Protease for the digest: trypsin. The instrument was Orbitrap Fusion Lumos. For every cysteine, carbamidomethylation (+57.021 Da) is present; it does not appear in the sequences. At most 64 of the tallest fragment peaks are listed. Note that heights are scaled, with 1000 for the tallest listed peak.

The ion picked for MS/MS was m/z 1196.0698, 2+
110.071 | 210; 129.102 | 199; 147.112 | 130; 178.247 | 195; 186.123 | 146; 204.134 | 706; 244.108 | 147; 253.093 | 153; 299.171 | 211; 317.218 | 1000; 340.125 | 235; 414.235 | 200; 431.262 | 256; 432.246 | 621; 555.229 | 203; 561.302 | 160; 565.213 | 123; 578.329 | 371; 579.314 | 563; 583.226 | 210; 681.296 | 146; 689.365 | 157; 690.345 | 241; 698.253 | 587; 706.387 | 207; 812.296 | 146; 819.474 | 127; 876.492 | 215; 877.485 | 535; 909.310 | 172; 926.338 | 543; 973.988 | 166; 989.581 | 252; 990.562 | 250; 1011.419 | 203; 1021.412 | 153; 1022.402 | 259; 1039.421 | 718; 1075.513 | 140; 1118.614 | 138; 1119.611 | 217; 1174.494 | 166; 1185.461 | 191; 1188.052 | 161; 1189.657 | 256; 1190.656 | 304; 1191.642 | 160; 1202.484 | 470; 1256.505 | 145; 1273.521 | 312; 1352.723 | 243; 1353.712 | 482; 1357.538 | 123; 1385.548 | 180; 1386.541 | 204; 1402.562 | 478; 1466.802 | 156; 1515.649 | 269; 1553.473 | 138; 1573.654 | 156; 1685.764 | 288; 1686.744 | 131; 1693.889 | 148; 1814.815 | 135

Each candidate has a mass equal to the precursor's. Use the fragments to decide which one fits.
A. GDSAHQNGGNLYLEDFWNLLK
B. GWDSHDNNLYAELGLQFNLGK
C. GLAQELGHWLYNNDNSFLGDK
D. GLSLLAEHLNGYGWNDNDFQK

Answer: B
Matched ions (b and y): 1 for A, 24 for B, 4 for C and 1 for D.

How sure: high
Marked peaks: 110.07 = imm(H), 129.10 = y1-H2O, 147.11 = y1, 186.12 = y2-H2O, 204.13 = y2, 244.11 = b2, 253.09 = internal-HD, 299.17 = internal-GLQ, 317.22 = y3, 340.13 = internal-DSH, 414.24 = y4-NH3, 431.26 = y4, 555.23 = a5, 561.30 = y5-NH3, 565.21 = b5-H2O, 578.33 = y5, 583.23 = b5, 689.37 = y6-NH3, 698.25 = b6, 706.39 = y6, 812.30 = b7, 819.47 = y7, 876.49 = y8, 909.31 = b8-NH3, 926.34 = b8, 989.58 = y9, 1021.41 = b9-H2O, 1022.40 = b9-NH3, 1039.42 = b9, 1118.61 = y10, 1174.49 = a10, 1185.46 = b10-NH3, 1189.66 = y11, 1190.66 = y11 isotope, 1202.48 = b10, 1256.51 = b11-NH3, 1273.52 = b11, 1352.72 = y12, 1385.55 = b12-NH3, 1386.54 = b12-NH3 isotope, 1402.56 = b12, 1515.65 = b13, 1685.76 = b15, 1693.89 = y15